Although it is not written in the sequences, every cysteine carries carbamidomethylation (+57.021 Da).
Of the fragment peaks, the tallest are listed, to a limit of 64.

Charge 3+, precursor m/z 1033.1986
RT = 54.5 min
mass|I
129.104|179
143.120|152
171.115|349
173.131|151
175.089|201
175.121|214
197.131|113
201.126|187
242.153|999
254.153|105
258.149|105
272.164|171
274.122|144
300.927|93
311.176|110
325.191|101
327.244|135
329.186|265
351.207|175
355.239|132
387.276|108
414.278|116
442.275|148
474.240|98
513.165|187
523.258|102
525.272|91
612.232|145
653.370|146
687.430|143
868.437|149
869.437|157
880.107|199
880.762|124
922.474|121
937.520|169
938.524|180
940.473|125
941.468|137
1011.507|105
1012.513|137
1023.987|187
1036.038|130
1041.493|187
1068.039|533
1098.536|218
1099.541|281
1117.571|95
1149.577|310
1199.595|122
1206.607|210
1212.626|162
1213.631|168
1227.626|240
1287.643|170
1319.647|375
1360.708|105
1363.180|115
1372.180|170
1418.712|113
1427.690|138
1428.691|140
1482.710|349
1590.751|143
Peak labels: 143.120 a2 | 171.115 b2 | 175.121 y1 | 242.153 b3 | 254.153 int(ALS-H2O) | 272.164 int(ALS) | 311.176 int(AEK-H2O) | 325.191 int(PQV) | 327.244 a4 | 329.186 int(AEK) | 355.239 b4 | 414.278 a5 | 442.275 b5 | 474.240 int(ALSW(ox)) | 525.272 int(PQVAE) | 653.370 int(PQVAEK) | 1036.038 y19-CH4SO++ | 1068.039 y19++ | 1117.571 y20-CH4SO++ | 1149.577 y20++ | 1227.626 y22++ | 1319.647 b24++ | 1363.180 y24-H2O++ | 1372.180 y24++ | 1418.712 y13-CH4SO | 1482.710 y13
Best hit: GLALSW(ox)GVYPQVAEKPVSTDDM(ox)FNLATR - 0.40

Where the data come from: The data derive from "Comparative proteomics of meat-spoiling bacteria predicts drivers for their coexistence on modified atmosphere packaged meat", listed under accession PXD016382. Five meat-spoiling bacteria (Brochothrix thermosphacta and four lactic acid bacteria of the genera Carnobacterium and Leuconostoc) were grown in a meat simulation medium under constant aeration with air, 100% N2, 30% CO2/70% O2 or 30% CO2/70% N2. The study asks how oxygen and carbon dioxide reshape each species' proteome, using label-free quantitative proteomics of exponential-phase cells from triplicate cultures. Recorded for this sample: material: bacterial cells; medium: meat simulation medium; time: exponential growth phase. Protease used: trypsin. Instrument = Q Exactive HF-X; fragmentation = HCD.